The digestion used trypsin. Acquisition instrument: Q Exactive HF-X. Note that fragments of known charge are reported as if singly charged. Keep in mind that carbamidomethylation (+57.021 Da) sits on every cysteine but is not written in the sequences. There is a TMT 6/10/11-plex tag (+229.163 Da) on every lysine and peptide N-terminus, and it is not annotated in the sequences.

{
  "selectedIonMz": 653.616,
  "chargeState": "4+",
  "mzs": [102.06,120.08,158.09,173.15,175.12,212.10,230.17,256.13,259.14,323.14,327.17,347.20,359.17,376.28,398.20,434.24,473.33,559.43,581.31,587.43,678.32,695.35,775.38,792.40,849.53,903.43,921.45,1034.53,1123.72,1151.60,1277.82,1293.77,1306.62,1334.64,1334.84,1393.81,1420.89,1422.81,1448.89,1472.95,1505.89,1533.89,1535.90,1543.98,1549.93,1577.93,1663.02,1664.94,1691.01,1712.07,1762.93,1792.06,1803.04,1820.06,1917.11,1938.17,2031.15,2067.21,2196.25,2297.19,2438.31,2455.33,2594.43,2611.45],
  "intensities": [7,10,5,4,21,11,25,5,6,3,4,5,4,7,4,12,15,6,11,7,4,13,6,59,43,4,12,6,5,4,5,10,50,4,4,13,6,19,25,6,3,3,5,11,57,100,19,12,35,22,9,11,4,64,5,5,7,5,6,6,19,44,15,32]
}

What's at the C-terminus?
It is arginine (R).

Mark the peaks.
175.12 [y1+], 347.20 [y3+], 434.24 [y4+], 581.31 [y5+], 695.35 [y6+], 792.40 [y7+], 921.45 [y8+], 1034.53 [y9+], 1334.64 [y12+], 1762.93 [y14+], 587.43 [b1+], 849.53 [b3+], 1277.82 [b5+], 1334.84 [b6+], 1448.89 [b7+], 1577.93 [b8+], 1691.01 [b9+], 1820.06 [b10+], 1917.11 [b11+], 2031.15 [b12+], 158.09 [y1-NH3+], 259.14 [y2-NH3+], 678.32 [y6-NH3+], 775.38 [y7-NH3+], 903.43 [y8-H2O+], 1803.04 [b10-NH3+], 559.43 [a1+], 1420.89 [a7+], 1549.93 [a8+], 1663.02 [a9+], 1792.06 [a10+], 2611.45 [prec+], 212.10 [int(PN)], 359.17 [int(PNF)], 102.06 [E immonium], 120.08 [F immonium], 230.17 [cleaved tag]

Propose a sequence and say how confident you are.
* KFDAKGNEIEPNFSATR (confidence 99%)

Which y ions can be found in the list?
y1, y3, y4, y5, y6, y7, y8, y9, y12 and y14.

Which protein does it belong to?
Arpin (ARPIN, Q7Z6K5), residues 73 to 89.

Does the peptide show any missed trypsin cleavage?
2 missed, following K1 and K5.